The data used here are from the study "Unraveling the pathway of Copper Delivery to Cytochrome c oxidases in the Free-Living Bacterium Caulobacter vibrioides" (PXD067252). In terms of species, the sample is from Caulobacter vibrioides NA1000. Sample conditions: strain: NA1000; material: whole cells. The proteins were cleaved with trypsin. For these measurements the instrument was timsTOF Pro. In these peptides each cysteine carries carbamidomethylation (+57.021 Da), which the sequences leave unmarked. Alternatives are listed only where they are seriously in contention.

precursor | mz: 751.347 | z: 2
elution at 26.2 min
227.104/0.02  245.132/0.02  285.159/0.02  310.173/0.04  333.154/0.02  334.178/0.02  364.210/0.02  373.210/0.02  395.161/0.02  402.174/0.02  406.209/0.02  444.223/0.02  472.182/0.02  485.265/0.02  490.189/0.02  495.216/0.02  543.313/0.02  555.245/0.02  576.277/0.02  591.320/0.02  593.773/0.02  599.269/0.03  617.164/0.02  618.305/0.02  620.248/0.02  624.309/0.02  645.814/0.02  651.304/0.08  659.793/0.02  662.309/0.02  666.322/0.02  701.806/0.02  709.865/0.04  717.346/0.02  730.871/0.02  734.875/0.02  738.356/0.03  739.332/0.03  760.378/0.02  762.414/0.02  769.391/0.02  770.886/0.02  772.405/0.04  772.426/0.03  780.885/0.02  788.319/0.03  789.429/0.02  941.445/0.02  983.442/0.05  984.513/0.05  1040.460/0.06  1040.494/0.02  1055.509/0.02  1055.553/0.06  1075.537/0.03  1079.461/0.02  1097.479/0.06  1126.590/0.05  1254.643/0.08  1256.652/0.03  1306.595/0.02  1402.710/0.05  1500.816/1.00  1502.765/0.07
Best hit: VSFAGGGSTSPQ(deam)DYK (85%); something unlisted (15%)
PTMs: deamidation on Q12; Formula: C65H96N16O25; Monoisotopic mass: 1500.6733 Da; Matched intensity: 14%; Bonds covered: 8 of 14; Protein match: Long-chain fatty acid transport protein (CCNA_02179, A0A0H3CA13); Location: 310-324; Observed mass: 1500.679 Da
Assignments: [(310.173, "y2"), (334.178, "b3"), (444.223, "b5-H2O"), (576.277, "b7"), (651.304, "y5"), (701.806, "y14²⁺"), (983.442, "y9"), (1040.460, "y10"), (1079.461, "y11-H2O"), (1097.479, "y11")]